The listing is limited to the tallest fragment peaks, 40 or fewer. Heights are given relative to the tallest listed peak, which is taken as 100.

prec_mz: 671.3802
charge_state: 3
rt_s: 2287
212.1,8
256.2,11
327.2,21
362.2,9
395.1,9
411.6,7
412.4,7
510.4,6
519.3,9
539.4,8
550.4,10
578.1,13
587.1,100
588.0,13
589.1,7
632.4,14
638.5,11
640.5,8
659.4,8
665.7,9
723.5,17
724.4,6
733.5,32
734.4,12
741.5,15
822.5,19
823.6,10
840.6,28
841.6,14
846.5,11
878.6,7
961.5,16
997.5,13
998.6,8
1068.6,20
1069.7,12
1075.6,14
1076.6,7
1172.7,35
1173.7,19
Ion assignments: y5 at 519.3 | y6 at 632.4 | y7 at 733.5 | y8 at 846.5 | y9 at 961.5 | y10 at 1075.6 | y11 at 1172.7 | y11++ at 587.1 | b7 at 741.5 | b8 at 840.6 | b5-NH3 at 510.4 | b7-H2O at 723.5 | b8-H2O at 822.5 | parent-H2O+++ at 665.7 | y7 isotope at 734.4 | y10 isotope at 1076.6 | y11 isotope at 1173.7
Candidate peptides:
* TTKPVLTVPNDITLEATAK (very strong)
Chemical formula: C89H154N22O30
Matched intensity: 60%
Bond coverage: 8 of 18
Protein match: Type 3a cellulose-binding domain protein (Ccel_1491, B8I218)
Location: 1065-1083
Precursor neutral mass: 2011.119 Da
Stretches of unproven order: T1-T7, E15-K19

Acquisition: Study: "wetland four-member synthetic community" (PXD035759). Sample details: organism: Ruminiclostridium cellulolyticum + Desulfovibrio vulgaris + Methanospirillum hungatei + Methanosaeta concilii; strain: H10 + Hildenborough + JF-1 + GP6; material: cells (quad-culture cell pellet); medium: modified VM medium with 10 g/L cellulose. enzyme=trypsin. Run on LTQ Orbitrap Elite, fragmented with HCD. Fragment tolerance: 0.5 m/z.